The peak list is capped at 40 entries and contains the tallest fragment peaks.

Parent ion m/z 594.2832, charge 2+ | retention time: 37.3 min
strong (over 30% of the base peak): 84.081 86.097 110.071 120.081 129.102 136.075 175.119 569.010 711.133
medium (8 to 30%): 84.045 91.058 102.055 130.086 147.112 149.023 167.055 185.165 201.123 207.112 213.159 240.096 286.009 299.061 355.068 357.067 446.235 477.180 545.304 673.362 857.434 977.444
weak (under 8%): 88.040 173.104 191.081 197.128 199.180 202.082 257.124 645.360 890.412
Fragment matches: 175.119 (y1 +R) | 645.360 (y5) | 857.434 (y7 +PD) | 202.082 (b2 +NS) | 84.045 (immonium E-H2O) | 86.097 (immonium L/I) | 88.040 (immonium D) | 102.055 (immonium E)
Match: NSEPDEELVR, probability 90%
Modifications: none
Monoisotopic mass: 1186.5466 Da
Precursor error: +4.4 ppm
Share of listed intensity explained: 23%
Backbone bonds with an ion: 4 of 9
Protein: Cytochrome c oxidase assembly factor 6 homolog (A0A3Q0KLZ7)
Protein positions: 34-43
Organism: Schistosoma mansoni
Neutral mass: 1186.552 Da
Order not shown by the fragments: N1-S2, P4-D5, E6-V9

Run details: The sample was sourced from Schistosoma mansoni. Sample conditions: material: male head; time: adult, 45 days after mouse infection; sex: male. The enzyme used for digestion was trypsin.